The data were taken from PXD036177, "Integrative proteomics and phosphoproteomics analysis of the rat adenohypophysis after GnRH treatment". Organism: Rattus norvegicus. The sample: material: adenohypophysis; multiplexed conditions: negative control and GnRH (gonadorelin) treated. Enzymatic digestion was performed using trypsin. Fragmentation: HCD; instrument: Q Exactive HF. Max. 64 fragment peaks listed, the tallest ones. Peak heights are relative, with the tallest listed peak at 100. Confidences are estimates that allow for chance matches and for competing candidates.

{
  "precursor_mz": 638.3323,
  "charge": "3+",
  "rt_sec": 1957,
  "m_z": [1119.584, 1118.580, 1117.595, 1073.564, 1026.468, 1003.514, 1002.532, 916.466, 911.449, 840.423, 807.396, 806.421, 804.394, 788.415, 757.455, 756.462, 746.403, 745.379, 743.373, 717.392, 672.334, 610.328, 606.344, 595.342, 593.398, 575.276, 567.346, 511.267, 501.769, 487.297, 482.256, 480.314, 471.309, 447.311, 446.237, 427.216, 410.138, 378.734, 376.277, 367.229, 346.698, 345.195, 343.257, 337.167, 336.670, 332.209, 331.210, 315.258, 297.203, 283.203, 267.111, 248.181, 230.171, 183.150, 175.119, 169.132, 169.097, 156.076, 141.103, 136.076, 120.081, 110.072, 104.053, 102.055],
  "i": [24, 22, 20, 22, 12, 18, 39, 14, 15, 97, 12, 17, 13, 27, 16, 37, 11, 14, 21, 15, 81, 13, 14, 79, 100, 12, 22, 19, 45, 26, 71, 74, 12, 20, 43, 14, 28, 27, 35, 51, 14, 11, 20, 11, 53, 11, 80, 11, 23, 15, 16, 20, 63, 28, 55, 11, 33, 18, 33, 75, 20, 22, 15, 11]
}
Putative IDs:
- [TMT6plex]-HIIYMDAPAPEN[Deamidated]GVR (very high, 99%)
Modified residues: a TMT 6/10/11-plex tag on the N-terminus and deamidation on N12
Monoisotopic mass: 1911.9716 Da
Mass error: +1.8 ppm
Protein match: Basement membrane-specific heparan sulfate proteoglycan core protein (Lama1, D4A409)
Species: Rattus norvegicus
Observed mass: 1911.975 Da
Residues whose order the peaks leave open: M5-D6, G13-V14
Explained peaks: y1+ = 175.119; y3+ = 331.210; y4+ = 446.237; y5+ = 575.276; y6+ = 672.334; y6++ = 336.670; y7+ = 743.373; y8+ = 840.423; b1+ = 367.229; b2+ = 480.314; b3+ = 593.398; b3++ = 297.203; b4+ = 756.462; b4++ = 378.734; b6+ = 1002.532; b6++ = 501.769; b7+ = 1073.564; int AP-CO = 141.103; int AP = 169.097; int YMD = 410.138; imm. E = 102.055; imm. M = 104.053; imm. H = 110.072; imm. Y = 136.076; intact tag = 230.171